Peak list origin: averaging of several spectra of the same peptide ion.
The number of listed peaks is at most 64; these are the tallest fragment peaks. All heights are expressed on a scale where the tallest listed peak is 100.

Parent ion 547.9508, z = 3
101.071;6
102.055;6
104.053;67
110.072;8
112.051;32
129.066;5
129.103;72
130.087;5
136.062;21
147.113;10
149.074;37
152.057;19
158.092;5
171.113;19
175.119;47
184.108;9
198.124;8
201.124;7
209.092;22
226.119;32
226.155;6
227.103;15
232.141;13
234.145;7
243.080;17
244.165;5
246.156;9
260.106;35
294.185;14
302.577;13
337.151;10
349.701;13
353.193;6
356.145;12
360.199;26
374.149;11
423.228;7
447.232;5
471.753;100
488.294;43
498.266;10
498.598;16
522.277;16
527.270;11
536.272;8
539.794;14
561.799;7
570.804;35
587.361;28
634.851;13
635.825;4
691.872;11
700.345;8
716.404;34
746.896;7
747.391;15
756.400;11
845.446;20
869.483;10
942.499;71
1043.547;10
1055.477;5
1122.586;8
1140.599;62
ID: MQNKPTPEEVKNAR - secure
Modified residues: none; Molecular formula: C68H116N22O23S; Theoretical neutral mass: 1640.8304 Da; Explained intensity: 65%; Stretches of unproven order: M1-Q2
Fragment ions:
| m/z | ion |
|---|---|
| 101.07 | Q immonium |
| 102.06 | E immonium |
| 104.05 | M immonium |
| 158.09 | y1-NH3 |
| 175.12 | y1 |
| 209.09 | int PE-H2O |
| 226.16 | int KP |
| 227.10 | int PE |
| 243.08 | b2-NH3 |
| 246.16 | y2 |
| 260.11 | b2 |
| 294.19 | y5^2 |
| 349.70 | y6-H2O^2 |
| 356.15 | int PEE |
| 360.20 | y3 |
| 374.15 | b3 |
| 423.23 | y7^2 |
| 471.75 | y8^2 |
| 488.29 | y4 |
| 522.28 | y9^2 |
| 561.80 | y10-H2O^2 |
| 570.80 | y10^2 |
| 587.36 | y5 |
| 634.85 | y11^2 |
| 691.87 | y12^2 |
| 700.35 | b6 |
| 716.40 | y6 |
| 746.90 | y13-H2O^2 |
| 747.39 | y13-NH3^2 |
| 845.45 | y7 |
| 942.50 | y8 |
| 1043.55 | y9 |
| 1055.48 | b9 |
| 1122.59 | y10-H2O |
| 1140.60 | y10 |

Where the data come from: Biological source: Escherichia coli. The fragments were produced by HCD.